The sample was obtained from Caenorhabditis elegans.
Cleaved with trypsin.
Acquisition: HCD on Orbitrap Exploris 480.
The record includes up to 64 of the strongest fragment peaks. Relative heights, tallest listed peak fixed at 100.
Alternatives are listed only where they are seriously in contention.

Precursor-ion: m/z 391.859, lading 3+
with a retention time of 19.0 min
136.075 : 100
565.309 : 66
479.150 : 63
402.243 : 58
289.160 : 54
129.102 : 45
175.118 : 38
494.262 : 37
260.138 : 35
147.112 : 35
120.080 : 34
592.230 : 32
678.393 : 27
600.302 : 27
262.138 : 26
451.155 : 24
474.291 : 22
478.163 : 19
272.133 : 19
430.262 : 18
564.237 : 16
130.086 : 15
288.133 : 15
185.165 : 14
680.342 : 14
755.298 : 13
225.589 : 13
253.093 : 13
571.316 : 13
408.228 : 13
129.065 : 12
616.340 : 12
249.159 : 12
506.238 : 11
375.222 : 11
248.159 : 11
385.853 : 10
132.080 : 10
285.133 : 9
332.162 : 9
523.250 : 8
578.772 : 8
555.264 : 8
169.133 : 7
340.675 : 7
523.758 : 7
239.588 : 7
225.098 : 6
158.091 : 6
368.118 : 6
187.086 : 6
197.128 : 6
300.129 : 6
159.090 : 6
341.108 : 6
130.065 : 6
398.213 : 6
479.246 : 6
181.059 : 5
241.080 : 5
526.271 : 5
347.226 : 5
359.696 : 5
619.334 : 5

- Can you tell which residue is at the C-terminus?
  It is arginine (R).

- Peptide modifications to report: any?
  Negative.

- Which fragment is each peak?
  y1 at 175.12; y2 at 289.16; y3 at 402.24; y4 at 565.31; y5 at 678.39; y6++ at 408.23; y8++ at 523.25; y1-NH3 at 158.09; y2-NH3 at 272.13; b3-H2O at 341.11; b4-H2O at 478.16; b4-NH3 at 479.15; b4-H2O++ at 239.59; b5-NH3 at 592.23; b6-NH3 at 755.30; prec-H2O+++ at 385.85; int DH-CO at 225.10; int DH at 253.09; int DDH at 368.12; immonium Y at 136.08

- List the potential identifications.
  QDDHLYINR [99%]

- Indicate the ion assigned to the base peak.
  At m/z 136.075 the ion is immonium Y, which denotes the immonium ion of tyrosine.